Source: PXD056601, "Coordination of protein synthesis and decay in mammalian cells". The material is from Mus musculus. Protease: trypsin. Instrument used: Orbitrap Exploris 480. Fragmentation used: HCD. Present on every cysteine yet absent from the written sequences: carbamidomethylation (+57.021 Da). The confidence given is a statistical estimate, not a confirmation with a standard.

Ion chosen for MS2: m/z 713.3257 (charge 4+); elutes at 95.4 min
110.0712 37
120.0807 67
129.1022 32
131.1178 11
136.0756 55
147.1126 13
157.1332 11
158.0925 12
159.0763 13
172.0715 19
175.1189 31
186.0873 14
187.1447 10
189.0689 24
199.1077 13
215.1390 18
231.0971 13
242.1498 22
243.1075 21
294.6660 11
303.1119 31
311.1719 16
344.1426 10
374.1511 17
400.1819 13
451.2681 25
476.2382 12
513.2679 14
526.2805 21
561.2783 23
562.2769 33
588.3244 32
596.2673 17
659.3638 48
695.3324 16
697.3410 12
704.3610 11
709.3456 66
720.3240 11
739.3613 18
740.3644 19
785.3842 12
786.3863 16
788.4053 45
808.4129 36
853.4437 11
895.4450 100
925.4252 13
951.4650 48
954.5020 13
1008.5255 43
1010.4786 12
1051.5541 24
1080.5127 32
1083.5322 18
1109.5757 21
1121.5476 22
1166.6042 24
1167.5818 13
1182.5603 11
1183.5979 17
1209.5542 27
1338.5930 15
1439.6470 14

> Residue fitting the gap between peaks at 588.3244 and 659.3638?
Delta = 71.0394; match: alanine (A) (residue mass 71.0371).

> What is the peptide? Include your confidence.
MGNAIESEHLSELTEEEYEAHYIR, confident, 99%

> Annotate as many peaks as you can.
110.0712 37 imm H
120.0807 67 unknown
129.1022 32 unknown
131.1178 11 unknown
136.0756 55 imm Y
147.1126 13 unknown
157.1332 11 unknown
158.0925 12 y1-NH3
159.0763 13 unknown
172.0715 19 unknown
175.1189 31 y1
186.0873 14 unknown
187.1447 10 unknown
189.0689 24 b2
199.1077 13 unknown
215.1390 18 unknown
231.0971 13 unknown
242.1498 22 unknown
243.1075 21 int GNA
294.6660 11 y4++
303.1119 31 b3
311.1719 16 unknown
344.1426 10 unknown
374.1511 17 b4
400.1819 13 unknown
451.2681 25 y3
476.2382 12 y7++
513.2679 14 unknown
526.2805 21 unknown
561.2783 23 unknown
562.2769 33 unknown
588.3244 32 y4
596.2673 17 unknown
659.3638 48 y5
695.3324 16 unknown
697.3410 12 unknown
704.3610 11 unknown
709.3456 66 unknown
720.3240 11 y11++
739.3613 18 unknown
740.3644 19 unknown
785.3842 12 unknown
786.3863 16 unknown
788.4053 45 y6
808.4129 36 unknown
853.4437 11 unknown
895.4450 100 unknown
925.4252 13 unknown
951.4650 48 y7
954.5020 13 unknown
1008.5255 43 unknown
1010.4786 12 unknown
1051.5541 24 unknown
1080.5127 32 y8
1083.5322 18 unknown
1109.5757 21 unknown
1121.5476 22 unknown
1166.6042 24 unknown
1167.5818 13 unknown
1182.5603 11 unknown
1183.5979 17 unknown
1209.5542 27 y9
1338.5930 15 y10
1439.6470 14 y11

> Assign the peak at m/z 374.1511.
At m/z 374.1511 the ion is b4, which denotes the first 4 residues (MGNA), charge 1+.

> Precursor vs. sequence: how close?
The expected m/z is 713.3276, making the error -2.7 ppm.

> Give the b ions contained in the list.
b2, b3 and b4.

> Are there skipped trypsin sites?
Zero.